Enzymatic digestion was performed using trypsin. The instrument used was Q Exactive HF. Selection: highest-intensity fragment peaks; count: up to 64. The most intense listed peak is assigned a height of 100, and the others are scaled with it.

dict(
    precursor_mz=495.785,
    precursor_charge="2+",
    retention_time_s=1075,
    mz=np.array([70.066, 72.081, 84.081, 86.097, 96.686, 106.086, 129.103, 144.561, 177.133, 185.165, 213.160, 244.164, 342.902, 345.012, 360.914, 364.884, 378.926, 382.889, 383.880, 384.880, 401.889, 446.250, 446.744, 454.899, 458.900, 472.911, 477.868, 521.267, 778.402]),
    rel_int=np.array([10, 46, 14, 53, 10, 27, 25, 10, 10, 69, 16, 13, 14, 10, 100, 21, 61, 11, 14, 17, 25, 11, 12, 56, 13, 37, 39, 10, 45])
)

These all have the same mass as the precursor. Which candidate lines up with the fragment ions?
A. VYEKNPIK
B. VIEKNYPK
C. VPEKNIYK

Choose B, VIEKNYPK. Series b and y, matched ions: 1 for A, 5 for B and 1 for C.

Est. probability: 98%
Peaks accounted for:
m/z 244.16: y2
m/z 521.27: y4
m/z 778.40: y6
m/z 446.25: y7++
m/z 213.16: b2
m/z 129.10: y1-H2O
m/z 185.17: a2
m/z 70.07: imm(P)
m/z 72.08: imm(V)
m/z 84.08: imm(K-NH3)
m/z 86.10: imm(L/I)